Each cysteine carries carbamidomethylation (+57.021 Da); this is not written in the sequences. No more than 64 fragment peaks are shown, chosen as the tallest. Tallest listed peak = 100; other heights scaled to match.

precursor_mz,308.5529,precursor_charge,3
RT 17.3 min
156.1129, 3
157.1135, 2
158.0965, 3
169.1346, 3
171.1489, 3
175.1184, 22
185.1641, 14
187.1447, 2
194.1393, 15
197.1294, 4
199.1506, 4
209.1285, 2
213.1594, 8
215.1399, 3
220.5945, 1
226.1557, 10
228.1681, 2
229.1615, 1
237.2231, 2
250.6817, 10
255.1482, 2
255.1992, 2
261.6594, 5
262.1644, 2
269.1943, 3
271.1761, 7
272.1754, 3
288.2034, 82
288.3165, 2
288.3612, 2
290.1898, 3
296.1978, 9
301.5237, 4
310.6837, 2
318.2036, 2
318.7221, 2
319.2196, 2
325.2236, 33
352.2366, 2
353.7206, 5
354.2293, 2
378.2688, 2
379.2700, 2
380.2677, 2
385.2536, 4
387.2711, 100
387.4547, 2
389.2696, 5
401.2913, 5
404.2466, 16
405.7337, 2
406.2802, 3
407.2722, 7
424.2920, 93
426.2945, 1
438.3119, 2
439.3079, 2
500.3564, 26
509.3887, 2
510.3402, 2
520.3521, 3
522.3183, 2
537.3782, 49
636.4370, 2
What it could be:
* KPVVLVIR - almost certain, 99%
Mods: none | Error: +4.4 ppm | Intensity explained: 80% | Backbone bonds with an ion: 6 of 7 | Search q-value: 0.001 | Protein: 2,3-bisphosphoglycerate-independent phosphoglycerate mutase (gpmI, B2UMU5) | Protein's organism: Akkermansia muciniphila | Order taken from the database: K1-P2
Explained peaks: 387.2711 y3, 424.2920 b4, 288.2034 y2, 537.3782 b5, 325.2236 b3, 500.3564 y4, 175.1184 y1, 194.1393 y3 2+, 185.1641 internal-VL-CO, 226.1557 b2, 250.6817 y4 2+, 296.1978 internal-PVV, 213.1594 internal-VL, 271.1761 y2-NH3, 197.1294 internal-PV, 406.2802 b4-H2O, 269.1943 b5 2+, 169.1346 internal-PV-CO, 520.3521 b5-NH3, 318.7221 b6 2+, 209.1285 b2-NH3

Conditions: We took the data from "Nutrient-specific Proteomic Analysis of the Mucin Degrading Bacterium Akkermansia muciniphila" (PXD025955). The analysed material came from Akkermansia muciniphila ATCC BAA-835. Experimental condition: strain: ATCC BAA-835; material: whole cells. Cleavage enzyme: trypsin.